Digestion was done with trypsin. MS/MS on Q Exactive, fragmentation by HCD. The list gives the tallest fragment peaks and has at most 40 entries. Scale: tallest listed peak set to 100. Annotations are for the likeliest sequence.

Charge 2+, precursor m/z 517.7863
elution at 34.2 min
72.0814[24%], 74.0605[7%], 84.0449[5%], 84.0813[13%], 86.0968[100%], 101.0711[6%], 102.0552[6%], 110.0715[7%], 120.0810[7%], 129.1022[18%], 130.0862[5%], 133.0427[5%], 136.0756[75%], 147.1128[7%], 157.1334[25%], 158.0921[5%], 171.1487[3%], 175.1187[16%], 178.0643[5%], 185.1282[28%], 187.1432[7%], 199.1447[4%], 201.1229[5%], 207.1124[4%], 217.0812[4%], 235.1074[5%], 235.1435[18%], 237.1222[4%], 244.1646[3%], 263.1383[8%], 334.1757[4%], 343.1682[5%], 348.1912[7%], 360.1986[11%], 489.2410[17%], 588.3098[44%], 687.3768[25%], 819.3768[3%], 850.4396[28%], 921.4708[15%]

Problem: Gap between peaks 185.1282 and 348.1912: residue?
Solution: The gap equals 163.0630 and corresponds to tyrosine (Y), which has a residue mass of 163.0633.

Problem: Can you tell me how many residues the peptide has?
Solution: Length: 9 residues.

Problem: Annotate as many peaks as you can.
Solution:
y1 +R: 175.1187
y3 +NA: 360.1986
y4 +E: 489.2410
y5 +V: 588.3098
y6 +V: 687.3768
y7 +Y: 850.4396
y8 +A: 921.4708
b2 +IA: 185.1282
b3 +Y: 348.1912
y1-NH3: 158.0921
y3-NH3: 343.1682
a2: 157.1334
internal-VV-CO: 171.1487
internal-VV: 199.1447
internal-AY-CO: 207.1124
internal-AY: 235.1074
internal-YV-CO: 235.1435
internal-YV: 263.1383
internal-AYV: 334.1757
imm. V: 72.0814
imm. E-H2O: 84.0449
imm. L/I: 86.0968
imm. E: 102.0552
imm. Y: 136.0756

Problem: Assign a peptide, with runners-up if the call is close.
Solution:
1. IAYVVENAR (confidence 0.99)

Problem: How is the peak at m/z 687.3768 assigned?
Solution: The peak at m/z 687.3768 is assigned to y6, which represents the last 6 residues (VVENAR), charge 1+.

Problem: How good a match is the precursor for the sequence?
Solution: +2.3 ppm, based on a calculated m/z of 517.7851.